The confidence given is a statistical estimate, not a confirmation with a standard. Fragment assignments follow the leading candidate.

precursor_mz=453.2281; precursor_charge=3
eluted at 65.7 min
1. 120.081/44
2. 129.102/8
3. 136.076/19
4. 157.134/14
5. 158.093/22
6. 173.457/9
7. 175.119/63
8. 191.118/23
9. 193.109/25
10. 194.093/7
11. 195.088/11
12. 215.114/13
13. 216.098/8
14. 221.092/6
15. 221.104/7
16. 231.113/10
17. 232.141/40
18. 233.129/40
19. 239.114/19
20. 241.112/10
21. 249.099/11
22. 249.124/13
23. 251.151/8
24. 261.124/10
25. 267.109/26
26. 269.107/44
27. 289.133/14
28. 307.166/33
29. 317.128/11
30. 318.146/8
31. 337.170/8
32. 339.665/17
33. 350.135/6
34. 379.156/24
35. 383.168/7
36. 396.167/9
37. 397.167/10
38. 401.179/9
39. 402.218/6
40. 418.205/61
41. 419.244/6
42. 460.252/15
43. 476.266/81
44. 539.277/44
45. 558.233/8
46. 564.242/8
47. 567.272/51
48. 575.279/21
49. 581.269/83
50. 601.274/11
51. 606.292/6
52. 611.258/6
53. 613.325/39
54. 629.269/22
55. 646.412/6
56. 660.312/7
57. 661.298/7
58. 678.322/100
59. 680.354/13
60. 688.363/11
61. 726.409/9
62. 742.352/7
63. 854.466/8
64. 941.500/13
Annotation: 136.08: immonium Y, 158.09: y1-NH3, 175.12: y1, 215.11: y2-NH3, 221.09: internal YG, 232.14: y2, 233.13: internal PY-CO, 241.11: a2, 261.12: internal PY, 269.11: b2, 317.13: internal MQG, 318.15: internal PYG, 339.67: y6++, 350.14: internal YGE, 379.16: b3-H2O, 397.17: b3, 401.18: y4-NH3, 418.21: y4, 539.28: a5, 564.24: y5-NH3, 567.27: b5, 581.27: y5, 660.31: y6-H2O, 661.30: y6-NH3, 678.32: y6, 680.35: b6
Proposed peptides: {"HMQGLLPYGEGR": 0.99}
Error: +1.2 ppm | Bond coverage: 8 of 11 | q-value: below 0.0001 | From protein: Large ribosomal subunit protein bL35 (rpmI, Q8RGH1) | Species: Fusobacterium nucleatum | Measured neutral mass: 1356.662 Da | Stretches of unproven order: H1-M2, G4-L5, G9-E10
Probably co-isolated: HEFSGALHGLMR (3+), giving 267.11: b2, 419.24: y3, 476.27: y4, 558.23: b5, 613.33: y5, 629.27: b6, 726.41: y6, 742.35: b7, 854.47: y8, 941.50: y9

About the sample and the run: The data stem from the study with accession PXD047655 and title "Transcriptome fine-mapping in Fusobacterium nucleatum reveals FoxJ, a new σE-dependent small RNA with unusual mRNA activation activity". The sample is from Fusobacterium nucleatum subsp. nucleatum ATCC 23726. enzyme=trypsin. Instrument used: Orbitrap Fusion. Fragmentation used: HCD.